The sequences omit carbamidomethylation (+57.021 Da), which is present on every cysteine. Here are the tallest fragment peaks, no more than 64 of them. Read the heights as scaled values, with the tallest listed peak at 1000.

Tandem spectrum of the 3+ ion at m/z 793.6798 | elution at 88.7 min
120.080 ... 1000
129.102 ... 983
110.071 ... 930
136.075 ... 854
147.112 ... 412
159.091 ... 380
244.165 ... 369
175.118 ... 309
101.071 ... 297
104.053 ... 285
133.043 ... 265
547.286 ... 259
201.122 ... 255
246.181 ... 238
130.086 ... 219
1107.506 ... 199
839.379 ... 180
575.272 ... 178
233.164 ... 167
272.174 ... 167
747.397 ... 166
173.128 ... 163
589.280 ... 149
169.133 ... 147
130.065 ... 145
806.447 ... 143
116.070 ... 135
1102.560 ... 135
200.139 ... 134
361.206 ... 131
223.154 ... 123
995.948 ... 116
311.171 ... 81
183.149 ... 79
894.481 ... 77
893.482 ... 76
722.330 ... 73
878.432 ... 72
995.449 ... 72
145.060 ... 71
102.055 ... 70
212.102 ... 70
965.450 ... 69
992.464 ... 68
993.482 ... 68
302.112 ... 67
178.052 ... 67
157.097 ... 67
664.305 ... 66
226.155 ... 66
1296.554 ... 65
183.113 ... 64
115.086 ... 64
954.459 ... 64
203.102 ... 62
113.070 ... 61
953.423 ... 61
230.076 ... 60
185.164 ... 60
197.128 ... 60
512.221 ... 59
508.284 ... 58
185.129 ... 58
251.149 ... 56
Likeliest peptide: AKCSQFCTTGMDGGMSIWDVK, probability 0.99
Mods: only the fixed ones
Formula: C99H155N27O33S4
Monoisotopic mass: 2378.0163 Da
Bond coverage: 9 of 20
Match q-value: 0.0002
Neutral mass: 2378.018 Da
Stretches of unproven order: A1-K2, C3-F6, C7-M11, D12-G14, S16-I17
Fragment matches: 147.112 y1+, 246.181 y2+, 361.206 y3+, 547.286 y4+, 747.397 y6+, 878.432 y7+, 1107.506 y10+, 200.139 b2+, 722.330 b6+, 129.102 y1-H2O+, 130.086 y1-NH3+, 183.113 b2-NH3+, 230.076 int DGG, 101.071 imm(Q), 104.053 imm(M), 120.080 imm(F), 133.043 imm(C(cam)), 159.091 imm(W)

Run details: Taxon: Mus musculus. Conditions of this sample: strain: RAW264.7; material: small extracellular vesicles from maturing osteoclasts; treatment: RANKL 100 ng/mL and M-CSF 10 ng/mL; medium: alpha-MEM with 10% FBS; extract: 100,000 g pellet, tryptic digest. The peptides come from proteins digested with trypsin. The instrument was Q Exactive.